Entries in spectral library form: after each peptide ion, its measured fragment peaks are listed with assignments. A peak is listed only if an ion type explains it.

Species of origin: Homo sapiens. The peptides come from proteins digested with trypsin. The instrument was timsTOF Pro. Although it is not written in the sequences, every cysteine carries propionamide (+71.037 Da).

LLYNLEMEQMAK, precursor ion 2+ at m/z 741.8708
278.11 (rel. 282) (int(YN))
349.19 (rel. 167) (y(3)+)
389.15 (rel. 107) (int(MEQ))
391.20 (rel. 231) (int(LYN))
477.25 (rel. 150) (y(4)+)
487.26 (rel. 143) (b(4)-NH3+)
503.22 (rel. 204) (int(LEME))
504.28 (rel. 244) (b(4)+)
606.29 (rel. 257) (y(5)+)
617.37 (rel. 155) (b(5)+)
737.33 (rel. 749) (y(6)+)
866.37 (rel. 999) (y(7)+)
979.46 (rel. 589) (y(8)+)
1093.50 (rel. 566) (y(9)+)
1256.56 (rel. 541) (y(10)+)
ID confidence: near certain, 99%